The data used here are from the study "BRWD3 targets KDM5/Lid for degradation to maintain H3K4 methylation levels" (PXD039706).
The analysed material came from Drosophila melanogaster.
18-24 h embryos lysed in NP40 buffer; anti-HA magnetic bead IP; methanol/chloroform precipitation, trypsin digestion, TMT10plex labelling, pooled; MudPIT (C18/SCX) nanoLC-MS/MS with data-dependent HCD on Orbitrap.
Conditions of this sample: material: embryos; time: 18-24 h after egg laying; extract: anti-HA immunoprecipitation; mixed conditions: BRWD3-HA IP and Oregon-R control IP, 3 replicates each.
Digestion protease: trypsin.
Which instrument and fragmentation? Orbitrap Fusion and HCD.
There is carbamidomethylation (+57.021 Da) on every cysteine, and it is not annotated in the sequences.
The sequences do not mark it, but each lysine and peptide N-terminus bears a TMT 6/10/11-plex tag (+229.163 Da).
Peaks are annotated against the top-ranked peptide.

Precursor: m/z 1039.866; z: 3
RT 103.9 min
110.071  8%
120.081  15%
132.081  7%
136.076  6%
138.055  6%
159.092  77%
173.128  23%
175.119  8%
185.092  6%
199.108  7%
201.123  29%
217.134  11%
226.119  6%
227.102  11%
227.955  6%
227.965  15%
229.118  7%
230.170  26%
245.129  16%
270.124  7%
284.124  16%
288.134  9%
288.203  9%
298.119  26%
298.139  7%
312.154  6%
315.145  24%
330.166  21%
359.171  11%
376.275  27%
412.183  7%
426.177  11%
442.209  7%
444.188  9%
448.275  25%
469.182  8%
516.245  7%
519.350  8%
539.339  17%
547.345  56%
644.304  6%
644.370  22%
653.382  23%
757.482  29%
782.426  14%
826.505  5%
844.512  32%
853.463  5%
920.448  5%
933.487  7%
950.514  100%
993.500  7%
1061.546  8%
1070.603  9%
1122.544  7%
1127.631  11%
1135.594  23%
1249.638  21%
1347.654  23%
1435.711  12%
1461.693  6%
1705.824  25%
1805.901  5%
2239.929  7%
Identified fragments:
120.081 → immonium F
159.092 → immonium W
175.119 → y1
230.170 → intact tag
284.124 → int. PEG
288.203 → y2
359.171 → int. PFN
448.275 → b2
519.350 → a3
547.345 → b3
644.370 → y5
757.482 → b5
826.505 → b6-18
844.512 → b6
993.500 → y8
1070.603 → b8
1122.544 → y9
1127.631 → b9
1347.654 → y11
1461.693 → y12
1705.824 → y14
Top hit: AFVPISPEGWVPFNPQEFSDLNELR, probability 99%
Modifications: only the fixed ones
Molecular formula: C143[13C]4H214N33[15N]O41
Calculated monoisotopic mass: 3116.5810 Da
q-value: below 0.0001
Species: Drosophila melanogaster
Residues the ladder does not order: A1-F2, P4-I5, P7-E8, W10-V11, P12-F13, P15-Q16, F18-D20, L21-E23